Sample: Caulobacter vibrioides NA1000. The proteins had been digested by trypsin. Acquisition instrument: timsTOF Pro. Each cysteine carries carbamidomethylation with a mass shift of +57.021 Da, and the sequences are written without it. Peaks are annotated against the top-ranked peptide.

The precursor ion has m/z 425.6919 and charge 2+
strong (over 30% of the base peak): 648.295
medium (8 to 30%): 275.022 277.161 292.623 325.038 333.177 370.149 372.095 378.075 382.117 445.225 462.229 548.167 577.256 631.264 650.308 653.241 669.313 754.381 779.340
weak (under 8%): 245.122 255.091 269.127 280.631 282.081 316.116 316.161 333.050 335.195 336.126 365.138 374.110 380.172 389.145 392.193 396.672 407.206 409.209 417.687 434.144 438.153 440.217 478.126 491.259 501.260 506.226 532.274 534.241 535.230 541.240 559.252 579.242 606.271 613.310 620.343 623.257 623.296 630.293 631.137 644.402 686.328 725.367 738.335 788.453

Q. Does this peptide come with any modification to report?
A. No, none to report.

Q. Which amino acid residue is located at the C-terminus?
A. That is arginine (R).

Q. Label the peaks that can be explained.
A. 245.122 -> y2-NH3+; 316.116 -> int. ADE; 316.161 -> y3-NH3+; 389.145 -> b4+; 462.229 -> y4+; 559.252 -> y5-H2O+; 577.256 -> y5+; 630.293 -> y6-H2O+; 631.264 -> y6-NH3+; 648.295 -> y6+; 779.340 -> y7+

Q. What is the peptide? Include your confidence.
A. AMADEASR
Estimated probability: 99%

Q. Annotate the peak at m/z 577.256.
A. Identity of m/z 577.256: y5+ - the last 5 residues (DEASR), charge 1+.

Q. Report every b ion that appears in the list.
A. b4.